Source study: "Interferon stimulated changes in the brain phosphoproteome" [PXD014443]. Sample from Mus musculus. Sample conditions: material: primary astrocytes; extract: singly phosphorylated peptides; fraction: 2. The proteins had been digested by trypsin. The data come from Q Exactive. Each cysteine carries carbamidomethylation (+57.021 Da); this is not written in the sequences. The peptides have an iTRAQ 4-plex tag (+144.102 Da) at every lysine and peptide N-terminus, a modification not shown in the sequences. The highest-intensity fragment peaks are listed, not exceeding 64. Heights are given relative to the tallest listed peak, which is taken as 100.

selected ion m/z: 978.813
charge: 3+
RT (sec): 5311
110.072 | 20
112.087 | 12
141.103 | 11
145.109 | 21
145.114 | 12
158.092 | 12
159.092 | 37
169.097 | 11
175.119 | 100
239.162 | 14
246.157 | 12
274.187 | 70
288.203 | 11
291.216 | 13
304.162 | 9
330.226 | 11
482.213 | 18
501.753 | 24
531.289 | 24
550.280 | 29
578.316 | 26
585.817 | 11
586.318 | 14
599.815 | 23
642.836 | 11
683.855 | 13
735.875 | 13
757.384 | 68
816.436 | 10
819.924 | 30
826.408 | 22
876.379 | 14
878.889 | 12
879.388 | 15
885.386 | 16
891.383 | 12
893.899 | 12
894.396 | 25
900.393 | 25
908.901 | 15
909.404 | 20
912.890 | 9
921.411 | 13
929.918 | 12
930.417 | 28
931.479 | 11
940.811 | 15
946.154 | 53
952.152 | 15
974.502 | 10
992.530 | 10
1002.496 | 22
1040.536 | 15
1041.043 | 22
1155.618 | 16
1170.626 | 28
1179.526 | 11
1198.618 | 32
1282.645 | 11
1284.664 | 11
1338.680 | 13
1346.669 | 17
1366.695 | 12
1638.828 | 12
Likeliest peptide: ETSPTRGEPVPAWEGKS(+79.97)PEQEVR, secure
Formula: C118[13C]6H197N34[15N]2O44P
Theoretical neutral mass: 2933.4164 Da
Intensity explained: 63%
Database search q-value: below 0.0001
Species: Mus musculus
Neutral mass: 2933.417 Da
Fragment assignments: y1 at 175.119; y2 at 274.187; y4 at 531.289; y6 at 757.384; b6 at 816.436; b8 at 1002.496; b8^2+ at 501.753; b9^2+ at 550.280; b10 at 1198.618; b10^2+ at 599.815; b12^2+ at 683.855; y1-NH3 at 158.092; y7-H3PO4 at 826.408; y9-H3PO4 at 1155.618; y9-H3PO4^2+ at 578.316; y10-H3PO4 at 1284.664; y10-H3PO4^2+ at 642.836; y11-H3PO4^2+ at 735.875; y13-H3PO4 at 1638.828; y13-H3PO4^2+ at 819.924; b17-H3PO4^2+ at 1040.536; a1 at 246.157; a8 at 974.502; a10 at 1170.626; prec-H3PO4^3+ at 946.154; int(PA-CO) at 141.103; int(PA) at 169.097; int(GK) at 330.226; immonium R-NH3 at 112.087; immonium W at 159.092; tag ion at 145.109; b17-H3PO4^2+ 13C at 1041.043